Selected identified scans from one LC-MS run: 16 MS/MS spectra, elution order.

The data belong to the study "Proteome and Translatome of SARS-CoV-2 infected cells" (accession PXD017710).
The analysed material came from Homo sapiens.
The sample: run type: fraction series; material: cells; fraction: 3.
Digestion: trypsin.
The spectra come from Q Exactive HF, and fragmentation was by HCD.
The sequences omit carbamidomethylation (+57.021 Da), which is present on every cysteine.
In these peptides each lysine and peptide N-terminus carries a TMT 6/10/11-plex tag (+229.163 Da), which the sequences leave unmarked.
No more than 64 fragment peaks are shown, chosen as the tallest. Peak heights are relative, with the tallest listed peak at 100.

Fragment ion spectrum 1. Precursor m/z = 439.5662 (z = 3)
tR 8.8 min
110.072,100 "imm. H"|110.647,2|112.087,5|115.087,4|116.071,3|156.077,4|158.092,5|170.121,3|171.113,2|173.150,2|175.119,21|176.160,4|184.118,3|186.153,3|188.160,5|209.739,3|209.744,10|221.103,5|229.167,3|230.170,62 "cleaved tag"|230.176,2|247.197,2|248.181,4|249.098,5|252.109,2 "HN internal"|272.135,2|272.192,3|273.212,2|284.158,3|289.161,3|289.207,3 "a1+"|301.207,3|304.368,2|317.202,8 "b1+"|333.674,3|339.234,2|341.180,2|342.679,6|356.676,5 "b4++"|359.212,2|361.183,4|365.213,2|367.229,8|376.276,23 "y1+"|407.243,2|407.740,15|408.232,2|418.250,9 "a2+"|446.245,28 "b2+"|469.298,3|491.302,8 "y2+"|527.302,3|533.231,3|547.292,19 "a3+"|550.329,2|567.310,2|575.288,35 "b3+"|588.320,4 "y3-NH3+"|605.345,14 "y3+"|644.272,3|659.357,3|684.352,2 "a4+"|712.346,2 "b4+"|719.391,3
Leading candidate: SEEHNDK
Reliability: 0.99
Mods: only the fixed ones; Monoisotopic mass: 1315.6774 Da; Species: Homo sapiens

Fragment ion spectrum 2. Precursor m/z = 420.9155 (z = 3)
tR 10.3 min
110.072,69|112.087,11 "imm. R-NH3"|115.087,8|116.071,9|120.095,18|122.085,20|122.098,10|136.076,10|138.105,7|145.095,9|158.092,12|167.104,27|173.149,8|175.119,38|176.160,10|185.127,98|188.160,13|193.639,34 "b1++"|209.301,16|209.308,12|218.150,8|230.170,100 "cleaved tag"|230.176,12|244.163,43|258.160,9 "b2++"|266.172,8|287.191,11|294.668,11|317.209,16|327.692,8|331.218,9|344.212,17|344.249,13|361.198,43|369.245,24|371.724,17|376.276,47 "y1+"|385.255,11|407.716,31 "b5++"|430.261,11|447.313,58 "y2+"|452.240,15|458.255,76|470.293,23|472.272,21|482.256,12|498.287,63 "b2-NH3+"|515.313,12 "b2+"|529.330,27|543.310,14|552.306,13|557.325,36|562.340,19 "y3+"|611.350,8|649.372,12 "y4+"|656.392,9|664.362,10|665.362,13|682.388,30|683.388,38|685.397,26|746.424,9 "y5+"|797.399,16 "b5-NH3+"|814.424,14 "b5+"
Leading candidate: REPSDAK
Reliability: 0.99
Mods: only the fixed ones; Monoisotopic mass: 1259.7239 Da; Species: Homo sapiens

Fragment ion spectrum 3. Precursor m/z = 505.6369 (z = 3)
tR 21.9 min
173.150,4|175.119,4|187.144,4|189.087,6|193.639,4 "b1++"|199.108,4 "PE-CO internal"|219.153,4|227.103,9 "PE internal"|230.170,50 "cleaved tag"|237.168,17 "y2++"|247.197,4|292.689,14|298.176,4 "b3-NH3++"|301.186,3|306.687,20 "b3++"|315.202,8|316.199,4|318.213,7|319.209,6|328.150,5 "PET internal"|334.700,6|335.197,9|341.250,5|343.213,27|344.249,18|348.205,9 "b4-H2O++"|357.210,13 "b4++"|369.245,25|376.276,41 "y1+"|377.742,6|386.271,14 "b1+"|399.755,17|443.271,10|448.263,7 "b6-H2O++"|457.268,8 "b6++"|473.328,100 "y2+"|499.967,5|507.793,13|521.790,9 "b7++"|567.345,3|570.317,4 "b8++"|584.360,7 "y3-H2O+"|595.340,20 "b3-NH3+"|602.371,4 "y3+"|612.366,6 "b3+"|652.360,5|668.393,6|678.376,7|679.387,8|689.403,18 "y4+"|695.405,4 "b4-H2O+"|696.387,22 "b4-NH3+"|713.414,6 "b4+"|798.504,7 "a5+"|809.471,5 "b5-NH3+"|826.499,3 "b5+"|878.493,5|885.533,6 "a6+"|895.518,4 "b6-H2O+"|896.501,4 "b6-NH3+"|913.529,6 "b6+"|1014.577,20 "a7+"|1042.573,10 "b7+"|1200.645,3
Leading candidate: RPETISEPK
Reliability: 0.99
Mods: only the fixed ones; Monoisotopic mass: 1513.8870 Da; Species: Homo sapiens

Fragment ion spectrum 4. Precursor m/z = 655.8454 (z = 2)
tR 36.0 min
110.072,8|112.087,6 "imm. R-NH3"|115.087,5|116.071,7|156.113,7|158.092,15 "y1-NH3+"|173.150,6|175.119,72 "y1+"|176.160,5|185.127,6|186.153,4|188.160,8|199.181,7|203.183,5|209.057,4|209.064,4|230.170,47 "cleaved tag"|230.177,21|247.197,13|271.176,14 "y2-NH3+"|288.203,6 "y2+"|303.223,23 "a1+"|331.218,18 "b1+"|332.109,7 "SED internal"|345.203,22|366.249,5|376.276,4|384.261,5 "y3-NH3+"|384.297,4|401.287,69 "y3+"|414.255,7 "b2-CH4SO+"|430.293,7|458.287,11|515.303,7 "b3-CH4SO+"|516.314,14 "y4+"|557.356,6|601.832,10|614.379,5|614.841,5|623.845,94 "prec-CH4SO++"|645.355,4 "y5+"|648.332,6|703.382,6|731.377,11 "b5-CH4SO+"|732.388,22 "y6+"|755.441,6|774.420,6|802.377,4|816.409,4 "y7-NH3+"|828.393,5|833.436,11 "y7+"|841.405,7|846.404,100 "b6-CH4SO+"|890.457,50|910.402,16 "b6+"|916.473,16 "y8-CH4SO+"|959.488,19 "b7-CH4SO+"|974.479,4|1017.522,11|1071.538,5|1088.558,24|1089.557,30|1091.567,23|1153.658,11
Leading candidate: TM(ox)TSEDLLR
Reliability: 0.99
Mods: oxidation on M2; Monoisotopic mass: 1309.6751 Da; Species: Homo sapiens

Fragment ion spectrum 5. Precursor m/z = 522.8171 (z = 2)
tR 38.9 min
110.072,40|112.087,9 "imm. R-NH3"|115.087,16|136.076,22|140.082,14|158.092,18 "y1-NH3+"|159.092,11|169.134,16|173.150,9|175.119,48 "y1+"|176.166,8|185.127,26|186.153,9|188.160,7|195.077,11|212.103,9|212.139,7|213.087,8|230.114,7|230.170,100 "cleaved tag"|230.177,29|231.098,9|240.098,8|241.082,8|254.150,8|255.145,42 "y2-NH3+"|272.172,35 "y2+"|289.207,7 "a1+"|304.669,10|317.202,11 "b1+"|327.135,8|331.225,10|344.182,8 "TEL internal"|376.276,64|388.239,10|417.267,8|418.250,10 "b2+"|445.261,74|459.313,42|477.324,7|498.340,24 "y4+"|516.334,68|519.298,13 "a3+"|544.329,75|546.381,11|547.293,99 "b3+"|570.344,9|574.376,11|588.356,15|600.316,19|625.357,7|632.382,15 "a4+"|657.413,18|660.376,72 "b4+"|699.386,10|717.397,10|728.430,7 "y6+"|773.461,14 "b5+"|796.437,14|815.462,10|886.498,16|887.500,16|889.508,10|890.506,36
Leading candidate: STELIPR
Reliability: 0.99
Mods: only the fixed ones; Monoisotopic mass: 1043.6178 Da

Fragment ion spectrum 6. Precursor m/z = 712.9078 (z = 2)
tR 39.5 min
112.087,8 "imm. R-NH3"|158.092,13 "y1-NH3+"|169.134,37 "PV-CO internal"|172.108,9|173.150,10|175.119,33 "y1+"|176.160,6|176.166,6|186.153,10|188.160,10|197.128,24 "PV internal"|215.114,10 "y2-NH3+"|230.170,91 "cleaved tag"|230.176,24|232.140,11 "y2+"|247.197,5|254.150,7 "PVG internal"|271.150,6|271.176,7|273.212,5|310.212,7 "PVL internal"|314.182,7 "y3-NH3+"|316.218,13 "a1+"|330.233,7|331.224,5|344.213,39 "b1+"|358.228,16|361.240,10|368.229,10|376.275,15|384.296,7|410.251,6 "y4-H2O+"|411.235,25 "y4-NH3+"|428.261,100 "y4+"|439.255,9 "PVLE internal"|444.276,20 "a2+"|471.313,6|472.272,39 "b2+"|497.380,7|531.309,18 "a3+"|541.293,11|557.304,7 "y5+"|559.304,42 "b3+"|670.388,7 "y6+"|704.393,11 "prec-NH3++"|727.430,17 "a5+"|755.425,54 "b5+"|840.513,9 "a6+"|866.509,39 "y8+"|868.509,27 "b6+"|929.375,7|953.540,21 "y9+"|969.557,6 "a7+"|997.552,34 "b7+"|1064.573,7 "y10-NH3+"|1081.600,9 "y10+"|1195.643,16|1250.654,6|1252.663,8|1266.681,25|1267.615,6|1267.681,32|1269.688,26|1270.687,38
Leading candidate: NQSPVLEPVGR
Reliability: 0.99
Mods: only the fixed ones; Monoisotopic mass: 1423.7986 Da; Species: Homo sapiens

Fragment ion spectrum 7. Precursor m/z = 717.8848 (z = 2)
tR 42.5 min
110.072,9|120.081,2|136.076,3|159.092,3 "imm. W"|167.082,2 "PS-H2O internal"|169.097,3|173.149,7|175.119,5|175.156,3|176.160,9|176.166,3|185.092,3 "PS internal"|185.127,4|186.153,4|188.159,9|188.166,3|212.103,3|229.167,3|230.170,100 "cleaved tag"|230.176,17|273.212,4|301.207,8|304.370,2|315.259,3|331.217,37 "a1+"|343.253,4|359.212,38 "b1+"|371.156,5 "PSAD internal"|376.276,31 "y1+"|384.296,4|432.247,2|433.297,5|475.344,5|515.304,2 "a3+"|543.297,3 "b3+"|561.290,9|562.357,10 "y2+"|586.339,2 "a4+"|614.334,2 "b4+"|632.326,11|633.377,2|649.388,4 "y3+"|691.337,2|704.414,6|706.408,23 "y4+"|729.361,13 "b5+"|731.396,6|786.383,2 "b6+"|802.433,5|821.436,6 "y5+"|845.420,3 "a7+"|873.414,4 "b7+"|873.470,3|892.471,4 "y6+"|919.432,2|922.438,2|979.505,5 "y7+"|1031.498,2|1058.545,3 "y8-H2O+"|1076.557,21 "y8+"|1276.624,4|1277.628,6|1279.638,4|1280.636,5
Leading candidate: EPSADGSWK
Reliability: 0.99
Mods: only the fixed ones; Monoisotopic mass: 1433.7556 Da; Species: Homo sapiens

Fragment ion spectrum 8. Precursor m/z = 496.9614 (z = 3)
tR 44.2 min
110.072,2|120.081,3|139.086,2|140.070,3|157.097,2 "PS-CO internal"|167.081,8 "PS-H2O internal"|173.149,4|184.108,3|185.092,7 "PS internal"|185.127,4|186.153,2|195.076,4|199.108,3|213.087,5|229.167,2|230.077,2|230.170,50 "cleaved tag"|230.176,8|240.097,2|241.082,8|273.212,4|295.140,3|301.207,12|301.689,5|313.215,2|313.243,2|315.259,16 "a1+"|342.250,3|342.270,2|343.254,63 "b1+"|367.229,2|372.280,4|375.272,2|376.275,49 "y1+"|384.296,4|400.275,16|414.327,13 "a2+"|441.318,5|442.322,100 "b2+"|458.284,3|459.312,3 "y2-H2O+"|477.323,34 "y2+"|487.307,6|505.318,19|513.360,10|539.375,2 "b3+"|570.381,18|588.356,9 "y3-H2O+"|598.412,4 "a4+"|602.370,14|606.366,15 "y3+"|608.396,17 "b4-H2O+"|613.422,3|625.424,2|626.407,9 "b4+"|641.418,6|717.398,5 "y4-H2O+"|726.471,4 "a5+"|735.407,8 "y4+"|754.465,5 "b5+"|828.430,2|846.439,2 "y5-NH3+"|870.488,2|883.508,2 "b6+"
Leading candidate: LVPSQEETK
Reliability: 0.99
Mods: only the fixed ones; Monoisotopic mass: 1487.8601 Da; Species: Homo sapiens

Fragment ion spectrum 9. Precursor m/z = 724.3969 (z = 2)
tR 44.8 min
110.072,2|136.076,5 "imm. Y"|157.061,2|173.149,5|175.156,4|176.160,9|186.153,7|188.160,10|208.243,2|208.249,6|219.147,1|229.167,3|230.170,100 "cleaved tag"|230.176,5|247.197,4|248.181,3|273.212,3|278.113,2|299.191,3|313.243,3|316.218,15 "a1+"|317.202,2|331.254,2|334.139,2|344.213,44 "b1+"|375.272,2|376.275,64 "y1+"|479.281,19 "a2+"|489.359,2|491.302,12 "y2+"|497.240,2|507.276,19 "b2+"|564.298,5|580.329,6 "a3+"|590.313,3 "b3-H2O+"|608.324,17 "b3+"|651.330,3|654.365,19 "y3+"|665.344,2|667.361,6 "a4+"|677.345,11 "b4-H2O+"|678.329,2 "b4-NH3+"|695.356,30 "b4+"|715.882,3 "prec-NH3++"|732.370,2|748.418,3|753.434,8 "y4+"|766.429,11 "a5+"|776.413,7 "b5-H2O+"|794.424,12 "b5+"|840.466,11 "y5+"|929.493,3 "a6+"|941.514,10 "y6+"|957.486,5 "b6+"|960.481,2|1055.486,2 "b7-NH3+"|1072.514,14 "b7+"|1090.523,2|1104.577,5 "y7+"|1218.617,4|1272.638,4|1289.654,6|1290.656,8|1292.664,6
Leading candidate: NYTSVYDK
Reliability: 0.99
Mods: only the fixed ones; Monoisotopic mass: 1446.7760 Da; Species: Homo sapiens

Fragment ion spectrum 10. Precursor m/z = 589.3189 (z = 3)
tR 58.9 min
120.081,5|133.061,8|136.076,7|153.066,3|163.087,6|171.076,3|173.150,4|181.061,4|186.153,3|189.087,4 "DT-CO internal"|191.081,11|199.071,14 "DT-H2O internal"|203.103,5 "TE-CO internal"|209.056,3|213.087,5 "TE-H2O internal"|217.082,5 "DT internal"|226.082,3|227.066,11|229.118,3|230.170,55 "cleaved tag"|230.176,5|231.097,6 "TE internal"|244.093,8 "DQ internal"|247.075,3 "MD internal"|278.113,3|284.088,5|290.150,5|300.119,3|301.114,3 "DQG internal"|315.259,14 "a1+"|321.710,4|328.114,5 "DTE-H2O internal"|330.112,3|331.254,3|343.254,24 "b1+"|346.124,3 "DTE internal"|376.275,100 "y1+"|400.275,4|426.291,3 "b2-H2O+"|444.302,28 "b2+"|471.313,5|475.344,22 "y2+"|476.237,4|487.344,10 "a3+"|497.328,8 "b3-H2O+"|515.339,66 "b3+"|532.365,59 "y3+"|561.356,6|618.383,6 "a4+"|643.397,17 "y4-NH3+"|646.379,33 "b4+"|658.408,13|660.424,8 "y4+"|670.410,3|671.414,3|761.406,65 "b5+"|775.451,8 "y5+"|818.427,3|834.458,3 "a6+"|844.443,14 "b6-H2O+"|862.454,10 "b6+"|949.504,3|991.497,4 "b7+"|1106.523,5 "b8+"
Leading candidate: ITAMDTEDQGVK
Reliability: 0.99
Mods: only the fixed ones; Monoisotopic mass: 1764.9333 Da; Species: Homo sapiens

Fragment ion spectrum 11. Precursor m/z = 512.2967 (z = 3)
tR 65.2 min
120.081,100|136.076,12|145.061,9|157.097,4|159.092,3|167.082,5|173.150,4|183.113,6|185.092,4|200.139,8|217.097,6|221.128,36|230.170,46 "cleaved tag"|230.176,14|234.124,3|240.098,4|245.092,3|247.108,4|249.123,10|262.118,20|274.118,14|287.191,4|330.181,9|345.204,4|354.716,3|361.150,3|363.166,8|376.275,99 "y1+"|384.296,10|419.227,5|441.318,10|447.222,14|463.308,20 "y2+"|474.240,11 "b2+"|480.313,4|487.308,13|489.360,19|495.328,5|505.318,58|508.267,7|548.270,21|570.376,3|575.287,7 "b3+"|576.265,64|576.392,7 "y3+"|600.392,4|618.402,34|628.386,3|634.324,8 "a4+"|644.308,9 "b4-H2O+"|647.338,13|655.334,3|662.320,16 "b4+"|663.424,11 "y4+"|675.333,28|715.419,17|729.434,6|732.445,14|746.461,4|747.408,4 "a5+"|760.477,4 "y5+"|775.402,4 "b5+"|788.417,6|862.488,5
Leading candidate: EDTSLPSLSK
Reliability: 0.99
Mods: only the fixed ones; Monoisotopic mass: 1533.8656 Da; Species: Homo sapiens
Likely interfering peptide: GCEVIQEIK, charge 3, m/z 511.96; its peaks: b2+ 447.222, y2+ 489.360, b3+ 576.265, y3+ 618.402, b4+ 675.333, y4+ 746.461, b5+ 788.417

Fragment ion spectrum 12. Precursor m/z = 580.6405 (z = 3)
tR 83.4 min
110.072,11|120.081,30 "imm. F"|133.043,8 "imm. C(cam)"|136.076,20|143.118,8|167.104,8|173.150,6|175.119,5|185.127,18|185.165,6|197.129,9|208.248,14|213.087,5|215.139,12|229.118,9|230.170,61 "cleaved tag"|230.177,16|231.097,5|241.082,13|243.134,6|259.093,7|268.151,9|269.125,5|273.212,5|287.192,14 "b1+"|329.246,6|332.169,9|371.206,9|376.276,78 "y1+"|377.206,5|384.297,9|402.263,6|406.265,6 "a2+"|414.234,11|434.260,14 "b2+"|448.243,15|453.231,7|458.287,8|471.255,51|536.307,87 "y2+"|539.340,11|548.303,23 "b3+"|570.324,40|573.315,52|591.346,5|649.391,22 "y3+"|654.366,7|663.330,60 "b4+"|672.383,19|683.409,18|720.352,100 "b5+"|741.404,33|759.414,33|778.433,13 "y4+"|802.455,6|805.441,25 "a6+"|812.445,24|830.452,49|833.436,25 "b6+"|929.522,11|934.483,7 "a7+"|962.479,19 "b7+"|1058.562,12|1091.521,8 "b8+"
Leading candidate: GFNDGLEELCK
Reliability: 0.99
Mods: only the fixed ones; Monoisotopic mass: 1738.8966 Da; Species: Homo sapiens

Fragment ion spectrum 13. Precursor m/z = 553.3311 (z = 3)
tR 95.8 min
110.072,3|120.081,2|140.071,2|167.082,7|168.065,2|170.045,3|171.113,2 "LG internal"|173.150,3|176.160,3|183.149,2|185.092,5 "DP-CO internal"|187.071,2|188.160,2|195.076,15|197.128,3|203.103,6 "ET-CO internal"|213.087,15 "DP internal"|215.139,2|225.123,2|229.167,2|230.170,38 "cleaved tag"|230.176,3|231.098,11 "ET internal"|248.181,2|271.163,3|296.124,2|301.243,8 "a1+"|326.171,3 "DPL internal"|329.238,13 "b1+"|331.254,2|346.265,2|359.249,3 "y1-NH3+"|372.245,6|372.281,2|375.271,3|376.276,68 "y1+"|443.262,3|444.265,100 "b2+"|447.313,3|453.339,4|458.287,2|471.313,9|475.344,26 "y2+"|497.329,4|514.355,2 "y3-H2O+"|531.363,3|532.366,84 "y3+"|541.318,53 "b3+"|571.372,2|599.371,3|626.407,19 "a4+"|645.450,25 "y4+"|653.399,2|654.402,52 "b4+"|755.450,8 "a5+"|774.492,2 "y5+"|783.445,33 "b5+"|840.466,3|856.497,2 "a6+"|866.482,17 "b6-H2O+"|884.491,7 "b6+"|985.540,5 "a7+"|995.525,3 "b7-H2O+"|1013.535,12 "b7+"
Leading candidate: VDPLETELGVK
Reliability: 0.99
Mods: only the fixed ones; Monoisotopic mass: 1656.9704 Da; Species: Homo sapiens

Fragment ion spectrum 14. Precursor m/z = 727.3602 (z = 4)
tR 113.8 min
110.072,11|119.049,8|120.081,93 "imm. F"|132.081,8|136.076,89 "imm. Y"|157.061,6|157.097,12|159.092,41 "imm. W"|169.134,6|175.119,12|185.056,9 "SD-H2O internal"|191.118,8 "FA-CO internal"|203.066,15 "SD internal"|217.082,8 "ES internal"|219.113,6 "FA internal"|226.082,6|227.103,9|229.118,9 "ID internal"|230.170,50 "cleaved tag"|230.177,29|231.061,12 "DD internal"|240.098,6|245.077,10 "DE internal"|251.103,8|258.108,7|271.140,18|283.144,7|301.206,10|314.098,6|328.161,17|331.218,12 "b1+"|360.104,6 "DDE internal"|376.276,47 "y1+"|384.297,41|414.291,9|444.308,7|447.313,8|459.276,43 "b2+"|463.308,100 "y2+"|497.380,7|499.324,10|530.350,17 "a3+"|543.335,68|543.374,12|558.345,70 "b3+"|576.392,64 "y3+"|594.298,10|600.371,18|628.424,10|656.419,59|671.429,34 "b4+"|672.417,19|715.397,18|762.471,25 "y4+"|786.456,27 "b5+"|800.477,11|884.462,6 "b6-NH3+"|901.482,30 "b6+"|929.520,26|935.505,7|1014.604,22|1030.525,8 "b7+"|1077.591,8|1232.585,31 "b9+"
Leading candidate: TQVIDDESDYFASDSNQWLSK
Reliability: 0.99
Mods: only the fixed ones; Monoisotopic mass: 2905.4023 Da; Species: Homo sapiens

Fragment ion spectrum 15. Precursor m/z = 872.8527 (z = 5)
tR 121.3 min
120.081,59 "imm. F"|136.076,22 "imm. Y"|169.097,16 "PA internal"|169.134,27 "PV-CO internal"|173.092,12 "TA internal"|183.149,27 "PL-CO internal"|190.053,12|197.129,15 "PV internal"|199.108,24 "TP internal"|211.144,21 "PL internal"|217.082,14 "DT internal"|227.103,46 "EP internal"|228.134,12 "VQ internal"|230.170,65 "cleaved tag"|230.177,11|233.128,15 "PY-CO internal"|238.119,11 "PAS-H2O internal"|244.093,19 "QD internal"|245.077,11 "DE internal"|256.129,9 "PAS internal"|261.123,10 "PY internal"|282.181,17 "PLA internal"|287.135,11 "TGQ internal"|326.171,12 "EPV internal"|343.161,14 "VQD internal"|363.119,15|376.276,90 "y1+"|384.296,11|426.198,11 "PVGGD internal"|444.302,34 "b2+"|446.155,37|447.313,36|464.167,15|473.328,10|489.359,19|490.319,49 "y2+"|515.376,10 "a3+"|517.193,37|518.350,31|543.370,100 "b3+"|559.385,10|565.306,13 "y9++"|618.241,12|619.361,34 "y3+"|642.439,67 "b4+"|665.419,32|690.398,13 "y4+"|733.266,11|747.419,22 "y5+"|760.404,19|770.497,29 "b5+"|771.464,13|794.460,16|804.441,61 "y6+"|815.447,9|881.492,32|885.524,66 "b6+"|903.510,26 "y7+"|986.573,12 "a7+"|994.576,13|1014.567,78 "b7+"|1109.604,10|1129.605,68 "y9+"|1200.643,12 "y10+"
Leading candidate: TLVVQDEPVGGDTPASFTPYSTATGQTPLAPEVGGAENK
Reliability: 0.90
Mods: only the fixed ones; Monoisotopic mass: 4359.2164 Da; Species: Homo sapiens

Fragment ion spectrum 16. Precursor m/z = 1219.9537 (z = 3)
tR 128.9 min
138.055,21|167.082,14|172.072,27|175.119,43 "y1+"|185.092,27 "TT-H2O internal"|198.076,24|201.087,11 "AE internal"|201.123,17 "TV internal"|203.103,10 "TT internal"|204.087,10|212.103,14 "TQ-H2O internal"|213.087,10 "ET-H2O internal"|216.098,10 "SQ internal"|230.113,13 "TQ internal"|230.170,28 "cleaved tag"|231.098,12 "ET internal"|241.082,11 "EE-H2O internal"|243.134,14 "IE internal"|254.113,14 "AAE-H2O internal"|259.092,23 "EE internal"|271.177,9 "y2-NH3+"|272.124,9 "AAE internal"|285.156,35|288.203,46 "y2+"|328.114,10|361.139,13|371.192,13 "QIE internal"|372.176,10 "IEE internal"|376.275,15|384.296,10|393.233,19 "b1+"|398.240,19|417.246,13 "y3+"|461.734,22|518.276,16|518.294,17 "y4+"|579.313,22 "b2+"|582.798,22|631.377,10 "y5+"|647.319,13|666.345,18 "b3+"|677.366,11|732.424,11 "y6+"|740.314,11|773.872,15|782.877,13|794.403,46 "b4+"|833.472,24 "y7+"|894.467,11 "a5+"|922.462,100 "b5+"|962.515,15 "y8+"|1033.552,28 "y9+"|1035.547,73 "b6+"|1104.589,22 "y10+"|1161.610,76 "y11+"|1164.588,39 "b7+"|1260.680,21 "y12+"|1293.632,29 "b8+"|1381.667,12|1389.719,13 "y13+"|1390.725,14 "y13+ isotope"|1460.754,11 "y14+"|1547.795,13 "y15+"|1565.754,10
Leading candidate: YWSQQIEESTTVVTTQSAEVGAAETTLTELR
Reliability: 0.99
Mods: only the fixed ones; Monoisotopic mass: 3656.8260 Da; Species: Homo sapiens